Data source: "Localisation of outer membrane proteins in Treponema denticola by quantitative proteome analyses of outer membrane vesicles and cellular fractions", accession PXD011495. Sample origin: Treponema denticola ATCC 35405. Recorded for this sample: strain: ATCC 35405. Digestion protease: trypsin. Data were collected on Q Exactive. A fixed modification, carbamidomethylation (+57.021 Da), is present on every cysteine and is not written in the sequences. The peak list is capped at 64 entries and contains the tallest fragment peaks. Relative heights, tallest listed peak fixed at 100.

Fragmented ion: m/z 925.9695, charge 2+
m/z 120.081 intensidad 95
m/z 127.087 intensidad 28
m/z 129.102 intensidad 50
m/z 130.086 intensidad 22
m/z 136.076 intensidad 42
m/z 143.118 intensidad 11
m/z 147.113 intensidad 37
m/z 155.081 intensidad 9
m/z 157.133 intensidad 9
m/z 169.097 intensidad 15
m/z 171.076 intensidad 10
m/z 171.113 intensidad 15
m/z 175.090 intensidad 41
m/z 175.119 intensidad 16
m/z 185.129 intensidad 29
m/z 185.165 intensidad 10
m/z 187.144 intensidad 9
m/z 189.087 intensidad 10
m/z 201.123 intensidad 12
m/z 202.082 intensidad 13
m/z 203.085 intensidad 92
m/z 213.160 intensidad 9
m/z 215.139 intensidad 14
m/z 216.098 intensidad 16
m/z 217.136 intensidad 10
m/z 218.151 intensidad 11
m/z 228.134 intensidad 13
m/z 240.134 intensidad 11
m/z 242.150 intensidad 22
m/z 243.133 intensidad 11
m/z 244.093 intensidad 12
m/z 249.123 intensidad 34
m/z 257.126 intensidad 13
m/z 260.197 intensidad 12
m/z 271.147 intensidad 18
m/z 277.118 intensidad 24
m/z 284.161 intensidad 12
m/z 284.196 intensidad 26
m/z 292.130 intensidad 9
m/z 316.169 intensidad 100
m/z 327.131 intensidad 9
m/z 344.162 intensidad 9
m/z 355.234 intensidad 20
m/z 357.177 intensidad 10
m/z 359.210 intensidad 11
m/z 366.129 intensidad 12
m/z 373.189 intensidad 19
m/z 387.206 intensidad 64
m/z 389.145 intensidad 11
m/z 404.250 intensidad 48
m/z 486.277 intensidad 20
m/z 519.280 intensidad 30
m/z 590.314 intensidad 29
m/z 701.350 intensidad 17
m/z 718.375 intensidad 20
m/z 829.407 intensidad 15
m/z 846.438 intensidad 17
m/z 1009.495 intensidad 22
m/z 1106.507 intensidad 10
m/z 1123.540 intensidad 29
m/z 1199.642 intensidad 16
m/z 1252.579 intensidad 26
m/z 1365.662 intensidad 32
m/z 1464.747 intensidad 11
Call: AMIAVLENYQQADGSIK, 0.99
Calculated mass: 1849.9244 Da
Explained intensity: 69%
Protein: Serine--tRNA ligase (serS, Q73KB2)
Species: Treponema denticola
Neutral mass: 1849.924 Da
Marked peaks: y1-H2O+ 129.102, y1-NH3+ 130.086, imm. Y 136.076, internal-AV-CO 143.118, y1+ 147.113, internal-IA-CO 157.133, internal-AV 171.113, a2+ 175.090, internal-IA 185.129, internal-VL-CO 185.165, internal-SI 201.123, b2+ 203.085, internal-VL 213.160, internal-LE-CO 215.139, internal-EN-CO 216.098, internal-LE 243.133, internal-EN 244.093, internal-QQ 257.126, y2+ 260.197, internal-IAV 284.196, internal-YQ 292.130, b3+ 316.169, internal-LEN 357.177, a4+ 359.210, b4+ 387.206, y4+ 404.250, b5+ 486.277, y5+ 519.280, y6+ 590.314, y7-NH3+ 701.350, y7+ 718.375, y8-NH3+ 829.407, y8+ 846.438, y9+ 1009.495, y10-NH3+ 1106.507, y10+ 1123.540, y11+ 1252.579, y12+ 1365.662, y13+ 1464.747